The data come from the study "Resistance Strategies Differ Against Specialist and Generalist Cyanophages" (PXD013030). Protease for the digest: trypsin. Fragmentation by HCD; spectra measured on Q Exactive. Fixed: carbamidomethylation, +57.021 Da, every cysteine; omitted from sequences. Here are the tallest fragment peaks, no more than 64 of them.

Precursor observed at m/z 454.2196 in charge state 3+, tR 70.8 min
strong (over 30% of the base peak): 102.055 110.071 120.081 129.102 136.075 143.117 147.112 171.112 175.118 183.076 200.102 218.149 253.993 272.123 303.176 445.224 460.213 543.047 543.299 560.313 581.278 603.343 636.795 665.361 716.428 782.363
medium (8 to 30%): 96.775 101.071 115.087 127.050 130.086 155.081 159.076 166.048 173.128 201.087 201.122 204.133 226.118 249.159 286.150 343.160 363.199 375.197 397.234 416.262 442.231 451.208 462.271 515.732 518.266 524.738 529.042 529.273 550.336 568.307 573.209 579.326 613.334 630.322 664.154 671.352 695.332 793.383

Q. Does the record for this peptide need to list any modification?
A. No modification to report.

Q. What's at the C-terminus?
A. Lysine (K)

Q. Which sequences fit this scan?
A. AQLEHSGSGFEAK
Confidence: 0.99

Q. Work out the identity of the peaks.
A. y_1-H2O+ = 129.102, y_9++ = 460.213, y_12-NH3++ = 636.795, imm H = 110.071, b_2+ = 200.102, y_1+ = 147.112, imm F = 120.081, y_2+ = 218.149, b_2-NH3+ = 183.076, y_8+ = 782.363, y_11++ = 581.278, imm E = 102.055, imm Q = 101.071, y_1-NH3+ = 130.086, y_9-H2O++ = 451.208, y_2-NH3+ = 201.122, b_4+ = 442.231, y_7+ = 695.332, y_10++ = 524.738, y_10-H2O++ = 515.732

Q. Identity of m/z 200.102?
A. The peak at m/z 200.102 is assigned to b_2+, which represents the first 2 residues (AQ), charge 1+.

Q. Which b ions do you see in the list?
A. b2 and b4.

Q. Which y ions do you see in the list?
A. y1, y2, y7, y8, y9, y10 and y11.

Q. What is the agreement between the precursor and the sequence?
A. A theoretical m/z of 454.2212 puts the error at -3.6 ppm.